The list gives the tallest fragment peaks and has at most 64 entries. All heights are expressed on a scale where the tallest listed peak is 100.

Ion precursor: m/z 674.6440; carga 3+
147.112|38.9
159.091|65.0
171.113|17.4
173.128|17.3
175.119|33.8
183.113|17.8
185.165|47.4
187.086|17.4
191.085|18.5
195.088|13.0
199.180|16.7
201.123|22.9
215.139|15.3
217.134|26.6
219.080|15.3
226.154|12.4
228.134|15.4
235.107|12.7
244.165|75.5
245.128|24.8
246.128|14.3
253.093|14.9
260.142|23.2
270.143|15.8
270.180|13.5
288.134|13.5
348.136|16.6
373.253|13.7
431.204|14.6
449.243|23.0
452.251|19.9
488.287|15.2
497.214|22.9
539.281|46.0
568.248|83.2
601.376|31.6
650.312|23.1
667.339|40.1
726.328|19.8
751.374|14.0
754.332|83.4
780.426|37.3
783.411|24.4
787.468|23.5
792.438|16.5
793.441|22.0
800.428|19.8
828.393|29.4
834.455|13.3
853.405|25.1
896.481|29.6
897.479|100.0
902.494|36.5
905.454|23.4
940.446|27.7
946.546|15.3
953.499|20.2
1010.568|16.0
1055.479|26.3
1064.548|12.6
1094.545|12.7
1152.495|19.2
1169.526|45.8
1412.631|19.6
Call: HDMLAWVNDC(+57.02)LQSSFAK [almost certain, 99%]
Chemical formula: C88H132N24O27S2
Share of listed intensity explained: 40%
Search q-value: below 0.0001
Protein: Microtubule-associated protein RP/EB family member 1 (100116194, A0A7M7HB47)
Position in protein: 18-34
Organism: Nasonia vitripennis
Neutral mass: 2020.910 Da
Identified fragments:
147.11: y_1 +K
183.11: y_3(2+) +FA
452.25: y_4 +S
539.28: y_5 +S
270.14: y_5(2+)
667.34: y_6 +Q
780.43: y_7 +L
940.45: y_8 +C(+57.02)
1055.48: y_9 +D
1169.53: y_10 +N
253.09: b_2 +HD
497.21: b_4 +ML
568.25: b_5 +A
754.33: b_6 +W
853.41: b_7 +V
201.12: y_2-NH3
650.31: y_6-NH3
1152.50: y_10-NH3
159.09: imm W

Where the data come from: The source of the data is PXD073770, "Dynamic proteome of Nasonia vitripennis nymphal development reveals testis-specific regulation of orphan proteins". Sample origin: Nasonia vitripennis. Proteins were proteolysed with trypsin. These spectra were measured on Q Exactive HF.